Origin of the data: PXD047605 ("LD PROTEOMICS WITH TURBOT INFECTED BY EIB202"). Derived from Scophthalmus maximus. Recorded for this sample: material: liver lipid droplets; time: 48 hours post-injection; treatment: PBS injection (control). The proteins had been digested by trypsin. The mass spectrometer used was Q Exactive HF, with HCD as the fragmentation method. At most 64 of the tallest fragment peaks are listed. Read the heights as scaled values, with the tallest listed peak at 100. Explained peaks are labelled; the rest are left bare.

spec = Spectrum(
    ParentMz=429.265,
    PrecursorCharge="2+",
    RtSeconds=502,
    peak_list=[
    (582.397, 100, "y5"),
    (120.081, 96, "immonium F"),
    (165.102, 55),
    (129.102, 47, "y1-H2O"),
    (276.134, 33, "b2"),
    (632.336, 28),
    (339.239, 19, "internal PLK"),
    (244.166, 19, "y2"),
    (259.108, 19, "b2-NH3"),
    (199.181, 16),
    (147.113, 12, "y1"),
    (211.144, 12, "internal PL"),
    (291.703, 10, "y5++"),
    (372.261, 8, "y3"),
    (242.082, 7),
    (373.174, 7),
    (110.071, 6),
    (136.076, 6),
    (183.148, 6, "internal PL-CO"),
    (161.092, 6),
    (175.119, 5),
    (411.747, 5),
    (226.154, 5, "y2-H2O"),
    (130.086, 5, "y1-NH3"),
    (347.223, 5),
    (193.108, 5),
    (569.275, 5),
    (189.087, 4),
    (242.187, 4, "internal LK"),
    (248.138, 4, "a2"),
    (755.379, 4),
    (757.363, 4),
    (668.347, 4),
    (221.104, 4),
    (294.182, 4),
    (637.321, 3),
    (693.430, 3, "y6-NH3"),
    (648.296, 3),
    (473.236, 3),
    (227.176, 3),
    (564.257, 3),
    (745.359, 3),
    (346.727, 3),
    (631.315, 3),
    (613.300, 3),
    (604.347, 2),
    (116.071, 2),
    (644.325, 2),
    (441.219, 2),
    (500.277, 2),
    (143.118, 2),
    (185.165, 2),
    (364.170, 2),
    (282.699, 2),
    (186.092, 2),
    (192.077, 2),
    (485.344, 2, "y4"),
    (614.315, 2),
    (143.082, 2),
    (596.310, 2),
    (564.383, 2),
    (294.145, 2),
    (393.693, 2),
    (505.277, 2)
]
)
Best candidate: FQPLKPK - 99%
PTMs: none | Chemical formula: C42H68N10O9 | Calculated monoisotopic mass: 856.5171 Da | Explained intensity: 62% | Backbone bonds with an ion: 5 of 6 | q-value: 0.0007 | Observed mass: 856.515 Da